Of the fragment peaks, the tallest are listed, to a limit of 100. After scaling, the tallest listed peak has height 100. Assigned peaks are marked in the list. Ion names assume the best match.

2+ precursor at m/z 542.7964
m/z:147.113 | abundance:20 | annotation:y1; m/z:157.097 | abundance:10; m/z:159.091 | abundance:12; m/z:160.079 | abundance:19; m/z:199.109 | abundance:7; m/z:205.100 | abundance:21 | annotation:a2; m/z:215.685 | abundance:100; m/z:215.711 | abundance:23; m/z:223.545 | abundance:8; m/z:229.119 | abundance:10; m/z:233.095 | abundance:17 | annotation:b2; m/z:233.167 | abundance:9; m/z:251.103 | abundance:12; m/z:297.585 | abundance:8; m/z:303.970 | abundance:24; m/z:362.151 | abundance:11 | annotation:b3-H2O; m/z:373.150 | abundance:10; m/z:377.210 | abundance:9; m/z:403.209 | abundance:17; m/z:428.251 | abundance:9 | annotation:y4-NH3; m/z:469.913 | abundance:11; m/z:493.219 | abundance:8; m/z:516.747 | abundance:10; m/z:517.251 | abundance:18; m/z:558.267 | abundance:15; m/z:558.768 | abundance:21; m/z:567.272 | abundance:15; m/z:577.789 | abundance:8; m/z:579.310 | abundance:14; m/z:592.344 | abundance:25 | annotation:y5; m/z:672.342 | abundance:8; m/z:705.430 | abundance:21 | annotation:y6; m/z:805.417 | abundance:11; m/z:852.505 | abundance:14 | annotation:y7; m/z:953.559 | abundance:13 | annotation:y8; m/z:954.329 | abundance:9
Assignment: MTFLFANLK
Certainty: 99%
Competing matches: none
Molecular formula: C52H81N11O12S
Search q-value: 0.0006
Observed mass: 1083.578 Da
Order not fixed by the main ion series: F5-L8

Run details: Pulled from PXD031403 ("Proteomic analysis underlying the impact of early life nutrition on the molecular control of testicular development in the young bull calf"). The specimen is from Bos taurus. Conditions of this sample: material: testes parenchyma. The proteins underwent trypsin digestion. Measured on Q Exactive (HCD).